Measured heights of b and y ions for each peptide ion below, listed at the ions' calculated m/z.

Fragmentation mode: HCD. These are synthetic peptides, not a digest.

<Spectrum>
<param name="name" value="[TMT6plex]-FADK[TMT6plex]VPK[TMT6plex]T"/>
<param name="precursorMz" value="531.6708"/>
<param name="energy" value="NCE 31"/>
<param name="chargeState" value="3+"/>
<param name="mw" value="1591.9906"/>
<peak_list>
  <Peak mz="287.692" intensity="2" annotation="y3++"/>
  <Peak mz="377.239" intensity="12" annotation="b1"/>
  <Peak mz="448.276" intensity="5" annotation="b2"/>
  <Peak mz="460.784" intensity="21" annotation="b4++"/>
  <Peak mz="477.323" intensity="3" annotation="y2"/>
  <Peak mz="510.318" intensity="57" annotation="b5++"/>
  <Peak mz="515.855" intensity="100" annotation="y5++"/>
  <Peak mz="558.845" intensity="1" annotation="b6++"/>
  <Peak mz="563.303" intensity="56" annotation="b3"/>
  <Peak mz="573.368" intensity="12" annotation="y6++"/>
  <Peak mz="574.376" intensity="62" annotation="y3"/>
  <Peak mz="608.887" intensity="26" annotation="y7++"/>
  <Peak mz="673.445" intensity="9" annotation="y4"/>
  <Peak mz="920.561" intensity="3" annotation="b4"/>
  <Peak mz="1019.629" intensity="6" annotation="b5"/>
</peak_list>
</Spectrum>

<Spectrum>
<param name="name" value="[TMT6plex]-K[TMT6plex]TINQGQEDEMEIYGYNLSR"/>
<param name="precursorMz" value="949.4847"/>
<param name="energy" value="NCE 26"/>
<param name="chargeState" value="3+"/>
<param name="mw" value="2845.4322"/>
<peak_list>
  <Peak mz="175.119" intensity="7" annotation="y1"/>
  <Peak mz="262.151" intensity="7" annotation="y2"/>
  <Peak mz="401.284" intensity="13" annotation="b3++"/>
  <Peak mz="458.305" intensity="10" annotation="b4++"/>
  <Peak mz="489.278" intensity="10" annotation="y4"/>
  <Peak mz="522.334" intensity="21" annotation="b5++"/>
  <Peak mz="550.845" intensity="14" annotation="b6++"/>
  <Peak mz="614.874" intensity="38" annotation="b7++"/>
  <Peak mz="679.396" intensity="38" annotation="b8++"/>
  <Peak mz="709.363" intensity="37" annotation="y6"/>
  <Peak mz="736.909" intensity="76" annotation="b9++"/>
  <Peak mz="801.430" intensity="54" annotation="b10++"/>
  <Peak mz="866.951" intensity="42" annotation="b11++"/>
  <Peak mz="872.426" intensity="51" annotation="y7"/>
  <Peak mz="931.472" intensity="100" annotation="b12++"/>
  <Peak mz="985.510" intensity="25" annotation="y8"/>
  <Peak mz="988.014" intensity="46" annotation="b13++"/>
  <Peak mz="1069.546" intensity="20" annotation="b14++"/>
  <Peak mz="1114.553" intensity="21" annotation="y9"/>
  <Peak mz="1245.593" intensity="14" annotation="y10"/>
  <Peak mz="1374.636" intensity="12" annotation="y11"/>
</peak_list>
</Spectrum>

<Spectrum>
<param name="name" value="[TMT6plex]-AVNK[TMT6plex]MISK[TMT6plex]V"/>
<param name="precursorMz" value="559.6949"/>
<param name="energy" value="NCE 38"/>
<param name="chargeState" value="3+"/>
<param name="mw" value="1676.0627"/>
<peak_list>
  <Peak mz="301.207" intensity="80" annotation="b1"/>
  <Peak mz="400.276" intensity="33" annotation="b2"/>
  <Peak mz="436.292" intensity="47" annotation="b4++"/>
  <Peak mz="475.344" intensity="27" annotation="y2"/>
  <Peak mz="501.812" intensity="80" annotation="b5++"/>
  <Peak mz="514.319" intensity="13" annotation="b3"/>
  <Peak mz="558.354" intensity="73" annotation="b6++"/>
  <Peak mz="562.376" intensity="100" annotation="y3"/>
  <Peak mz="582.383" intensity="20" annotation="y6++"/>
  <Peak mz="601.870" intensity="20" annotation="b7++"/>
  <Peak mz="639.404" intensity="53" annotation="y7++"/>
  <Peak mz="675.460" intensity="47" annotation="y4"/>
  <Peak mz="688.939" intensity="67" annotation="y8++"/>
  <Peak mz="806.501" intensity="27" annotation="y5"/>
</peak_list>
</Spectrum>

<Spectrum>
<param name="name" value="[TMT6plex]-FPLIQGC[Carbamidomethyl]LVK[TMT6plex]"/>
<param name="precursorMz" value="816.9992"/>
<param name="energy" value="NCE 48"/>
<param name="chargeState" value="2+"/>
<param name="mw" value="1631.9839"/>
<peak_list>
  <Peak mz="376.276" intensity="59" annotation="y1"/>
  <Peak mz="377.239" intensity="100" annotation="b1"/>
  <Peak mz="474.291" intensity="32" annotation="b2"/>
  <Peak mz="475.344" intensity="25" annotation="y2"/>
  <Peak mz="587.375" intensity="38" annotation="b3"/>
  <Peak mz="588.428" intensity="7" annotation="y3"/>
  <Peak mz="700.460" intensity="10" annotation="b4"/>
  <Peak mz="748.459" intensity="4" annotation="y4"/>
  <Peak mz="805.480" intensity="11" annotation="y5"/>
  <Peak mz="828.518" intensity="5" annotation="b5"/>
  <Peak mz="885.540" intensity="2" annotation="b6"/>
  <Peak mz="933.539" intensity="3" annotation="y6"/>
  <Peak mz="1046.623" intensity="2" annotation="y7"/>
</peak_list>
</Spectrum>

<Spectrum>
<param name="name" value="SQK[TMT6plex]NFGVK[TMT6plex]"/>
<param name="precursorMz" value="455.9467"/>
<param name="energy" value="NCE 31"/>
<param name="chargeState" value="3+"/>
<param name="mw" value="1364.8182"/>
<peak_list>
  <Peak mz="216.098" intensity="15" annotation="b2"/>
  <Peak mz="287.182" intensity="10" annotation="b3++"/>
  <Peak mz="340.221" intensity="1" annotation="y4++"/>
  <Peak mz="344.203" intensity="7" annotation="b4++"/>
  <Peak mz="376.276" intensity="61" annotation="y1"/>
  <Peak mz="417.737" intensity="8" annotation="b5++"/>
  <Peak mz="446.248" intensity="2" annotation="b6++"/>
  <Peak mz="475.344" intensity="26" annotation="y2"/>
  <Peak mz="532.366" intensity="100" annotation="y3"/>
  <Peak mz="573.356" intensity="14" annotation="b3"/>
  <Peak mz="575.871" intensity="29" annotation="y6++"/>
  <Peak mz="679.434" intensity="13" annotation="y4"/>
  <Peak mz="687.399" intensity="12" annotation="b4"/>
  <Peak mz="793.477" intensity="8" annotation="y5"/>
  <Peak mz="891.489" intensity="1" annotation="b6"/>
</peak_list>
</Spectrum>

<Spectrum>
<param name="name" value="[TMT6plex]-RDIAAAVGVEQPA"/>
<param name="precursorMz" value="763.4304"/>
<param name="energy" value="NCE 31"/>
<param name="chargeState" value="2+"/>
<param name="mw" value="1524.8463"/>
<peak_list>
  <Peak mz="187.108" intensity="76" annotation="y2"/>
  <Peak mz="315.166" intensity="4" annotation="y3"/>
  <Peak mz="386.271" intensity="1" annotation="b1"/>
  <Peak mz="414.250" intensity="4" annotation="b6++"/>
  <Peak mz="463.785" intensity="7" annotation="b7++"/>
  <Peak mz="492.295" intensity="23" annotation="b8++"/>
  <Peak mz="501.298" intensity="6" annotation="b2"/>
  <Peak mz="541.830" intensity="23" annotation="b9++"/>
  <Peak mz="606.351" intensity="60" annotation="b10++"/>
  <Peak mz="614.382" intensity="2" annotation="b3"/>
  <Peak mz="670.380" intensity="100" annotation="b11++"/>
  <Peak mz="685.419" intensity="2" annotation="b4"/>
  <Peak mz="718.907" intensity="4" annotation="b12++"/>
  <Peak mz="756.457" intensity="4" annotation="b5"/>
  <Peak mz="827.494" intensity="6" annotation="b6"/>
  <Peak mz="926.562" intensity="8" annotation="b7"/>
  <Peak mz="983.584" intensity="7" annotation="b8"/>
  <Peak mz="1082.652" intensity="8" annotation="b9"/>
  <Peak mz="1211.695" intensity="20" annotation="b10"/>
  <Peak mz="1339.753" intensity="20" annotation="b11"/>
</peak_list>
</Spectrum>

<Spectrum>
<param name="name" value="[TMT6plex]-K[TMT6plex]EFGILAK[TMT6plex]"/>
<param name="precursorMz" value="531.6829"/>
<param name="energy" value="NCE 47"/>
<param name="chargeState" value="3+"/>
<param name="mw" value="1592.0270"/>
<peak_list>
  <Peak mz="294.218" intensity="17" annotation="b1++"/>
  <Peak mz="358.739" intensity="73" annotation="b2++"/>
  <Peak mz="376.276" intensity="57" annotation="y1"/>
  <Peak mz="432.273" intensity="37" annotation="b3++"/>
  <Peak mz="439.289" intensity="2" annotation="y6++"/>
  <Peak mz="447.313" intensity="69" annotation="y2"/>
  <Peak mz="460.784" intensity="100" annotation="b4++"/>
  <Peak mz="517.326" intensity="29" annotation="b5++"/>
  <Peak mz="560.397" intensity="36" annotation="y3"/>
  <Peak mz="573.868" intensity="12" annotation="b6++"/>
  <Peak mz="587.428" intensity="14" annotation="b1"/>
  <Peak mz="609.387" intensity="2" annotation="b7++"/>
  <Peak mz="673.481" intensity="5" annotation="y4"/>
  <Peak mz="716.471" intensity="11" annotation="b2"/>
  <Peak mz="730.502" intensity="12" annotation="y5"/>
  <Peak mz="863.539" intensity="8" annotation="b3"/>
  <Peak mz="920.561" intensity="19" annotation="b4"/>
  <Peak mz="1006.613" intensity="8" annotation="y7"/>
  <Peak mz="1033.645" intensity="7" annotation="b5"/>
  <Peak mz="1146.729" intensity="1" annotation="b6"/>
</peak_list>
</Spectrum>